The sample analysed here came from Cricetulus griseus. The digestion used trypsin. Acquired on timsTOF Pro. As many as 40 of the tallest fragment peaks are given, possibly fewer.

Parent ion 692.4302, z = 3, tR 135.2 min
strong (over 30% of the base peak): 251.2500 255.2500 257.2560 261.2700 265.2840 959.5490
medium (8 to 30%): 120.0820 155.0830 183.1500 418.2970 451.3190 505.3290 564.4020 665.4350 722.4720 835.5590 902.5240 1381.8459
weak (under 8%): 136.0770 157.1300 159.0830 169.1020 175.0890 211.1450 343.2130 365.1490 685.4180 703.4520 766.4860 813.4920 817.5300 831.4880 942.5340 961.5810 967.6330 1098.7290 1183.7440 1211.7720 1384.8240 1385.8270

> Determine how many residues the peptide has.
Number of residues: 15.

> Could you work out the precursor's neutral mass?
The expression (m/z − 1.00728) × 3 evaluates to 2074.269 Da.

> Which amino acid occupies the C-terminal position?
That is lysine (K).

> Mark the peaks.
mz,ion
418.2970,b(1)
451.3190,y(1)
505.3290,b(2)
564.4020,y(2)
685.4180,b(4)-H2O
722.4720,y(4)
831.4880,b(5)
835.5590,y(5)
902.5240,b(6)
959.5490,b(7)

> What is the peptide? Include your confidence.
(tmtpro)-LSPTQAGPLALGTLK(tmtpro) (almost certain, 99%)

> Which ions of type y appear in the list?
y1, y2, y4 and y5.

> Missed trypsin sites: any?
Missed cleavages: none.

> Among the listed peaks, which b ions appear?
b1, b2, b5, b6 and b7.